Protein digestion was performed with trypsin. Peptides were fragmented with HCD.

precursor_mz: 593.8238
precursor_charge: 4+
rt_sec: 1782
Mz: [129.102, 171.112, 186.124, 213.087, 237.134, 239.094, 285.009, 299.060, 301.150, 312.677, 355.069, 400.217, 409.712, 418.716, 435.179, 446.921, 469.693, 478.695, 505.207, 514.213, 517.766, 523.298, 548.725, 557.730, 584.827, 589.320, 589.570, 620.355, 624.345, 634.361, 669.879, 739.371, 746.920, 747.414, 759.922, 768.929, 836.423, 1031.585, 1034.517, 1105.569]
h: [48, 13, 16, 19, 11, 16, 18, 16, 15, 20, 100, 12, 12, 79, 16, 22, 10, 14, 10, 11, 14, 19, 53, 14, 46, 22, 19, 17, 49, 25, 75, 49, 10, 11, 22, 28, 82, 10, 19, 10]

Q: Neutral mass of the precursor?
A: It is 2371.266 Da, since (m/z − 1.00728) × 4 gives that value.

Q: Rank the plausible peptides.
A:
#1 GKDVKKEFVHVAPTPDTYRGK 99%

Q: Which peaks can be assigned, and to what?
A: 129.102 y1-H2O, 171.112 internal-VA, 186.124 b2, 213.087 internal-PD, 237.134 internal-VH, 301.150 b3, 312.677 y5(2+), 400.217 b4, 409.712 y7-H2O(2+), 418.716 y7(2+), 446.921 b12(3+), 517.766 y9(2+), 523.298 y4, 584.827 b10(2+), 589.320 prec-H2O(4+), 589.570 prec-NH3(4+), 624.345 y5, 634.361 b11(2+), 669.879 b12(2+), 739.371 y6, 759.922 b14-H2O(2+), 768.929 b14(2+), 836.423 y7, 1031.585 b9, 1034.517 y9, 1105.569 y10

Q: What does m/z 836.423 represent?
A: It is y7 at m/z 836.423: the last 7 residues (PDTYRGK), charge 1+.

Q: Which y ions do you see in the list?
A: y4, y5, y6, y7, y9 and y10.

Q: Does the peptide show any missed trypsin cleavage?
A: The peptide has 4, after K2, K5, K6 and R19.